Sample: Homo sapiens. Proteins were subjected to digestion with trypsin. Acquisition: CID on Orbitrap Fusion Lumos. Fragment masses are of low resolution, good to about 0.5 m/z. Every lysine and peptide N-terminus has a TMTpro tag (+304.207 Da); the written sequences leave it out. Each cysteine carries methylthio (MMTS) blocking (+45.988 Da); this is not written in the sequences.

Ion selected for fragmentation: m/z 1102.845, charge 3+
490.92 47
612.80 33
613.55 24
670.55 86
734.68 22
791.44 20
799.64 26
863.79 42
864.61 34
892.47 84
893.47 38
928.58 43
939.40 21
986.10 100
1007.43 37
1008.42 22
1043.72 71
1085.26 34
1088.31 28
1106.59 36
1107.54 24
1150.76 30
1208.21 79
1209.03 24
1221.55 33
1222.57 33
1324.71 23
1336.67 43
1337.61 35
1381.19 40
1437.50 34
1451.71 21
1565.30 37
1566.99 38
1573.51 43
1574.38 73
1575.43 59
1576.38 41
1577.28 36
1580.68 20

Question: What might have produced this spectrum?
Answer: QKDEDDEEEEDDDVDTMLIMQR 99%

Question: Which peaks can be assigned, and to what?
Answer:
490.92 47 b(3)++
612.80 33 b(5)++
613.55 24 ?
670.55 86 b(6)++
734.68 22 b(7)++
791.44 20 y(6)
799.64 26 b(8)++
863.79 42 ?
864.61 34 ?
892.47 84 y(7)
893.47 38 y(7) iso1
928.58 43 b(10)++
939.40 21 ?
986.10 100 b(11)++
1007.43 37 y(8)
1008.42 22 y(8) iso1
1043.72 71 b(12)++
1085.26 34 ?
1088.31 28 ?
1106.59 36 y(9)
1107.54 24 y(9) iso1
1150.76 30 b(14)++
1208.21 79 b(15)++
1209.03 24 ?
1221.55 33 y(10)
1222.57 33 ?
1324.71 23 ?
1336.67 43 y(11)
1337.61 35 y(11) iso1
1381.19 40 ?
1437.50 34 b(19)++ or y(21)++
1451.71 21 y(12) or b(7)-NH3
1565.30 37 ?
1566.99 38 b(21)++
1573.51 43 ?
1574.38 73 ?
1575.43 59 ?
1576.38 41 ?
1577.28 36 ?
1580.68 20 y(13)